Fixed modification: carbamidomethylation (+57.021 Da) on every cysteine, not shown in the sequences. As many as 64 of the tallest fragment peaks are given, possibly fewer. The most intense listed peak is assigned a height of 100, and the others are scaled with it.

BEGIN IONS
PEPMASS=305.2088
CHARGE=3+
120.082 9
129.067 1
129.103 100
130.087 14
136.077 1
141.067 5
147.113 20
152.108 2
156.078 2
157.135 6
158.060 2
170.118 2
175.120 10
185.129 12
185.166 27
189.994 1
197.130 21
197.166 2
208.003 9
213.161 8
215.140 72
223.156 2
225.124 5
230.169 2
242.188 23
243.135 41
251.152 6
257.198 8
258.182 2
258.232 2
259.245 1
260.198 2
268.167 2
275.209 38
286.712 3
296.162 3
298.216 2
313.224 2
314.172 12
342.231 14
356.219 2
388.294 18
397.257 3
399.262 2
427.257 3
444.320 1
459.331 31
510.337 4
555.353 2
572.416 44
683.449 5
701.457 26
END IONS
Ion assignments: 129.103 is y1-H2O | 130.087 is y1-NH3 | 147.113 is y1 | 185.166 is a2 | 213.161 is b2 | 230.169 is y4++ | 257.198 is y2-H2O | 258.182 is y2-NH3 | 275.209 is y2 | 286.712 is y5++ | 296.162 is internal ELA-H2O | 298.216 is internal LAL | 313.224 is internal ALK | 314.172 is internal ELA | 342.231 is y6-H2O++ | 356.219 is internal LEL | 388.294 is y3 | 399.262 is y7-NH3++ | 427.257 is internal LELA | 459.331 is y4 | 572.416 is y5 | 683.449 is y6-H2O | 701.457 is y6
Shortlist: {"VLELALKK": "confident, 99%"}
Modifications: none | Theoretical neutral mass: 912.6008 Da | Precursor error: +4.1 ppm | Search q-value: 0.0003 | Precursor neutral mass: 912.605 Da | Order taken from the database: V1-L2

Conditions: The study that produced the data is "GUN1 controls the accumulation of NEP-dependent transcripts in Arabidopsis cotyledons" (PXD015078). Source species: Arabidopsis thaliana. Conditions of this sample: strain: Col-0; genotype: wild type; material: seedlings (cotyledons); treatment: lincomycin; time: 6 days after sowing; extract: soluble protein fraction. Digestion was done with trypsin. These spectra were measured on Q Exactive.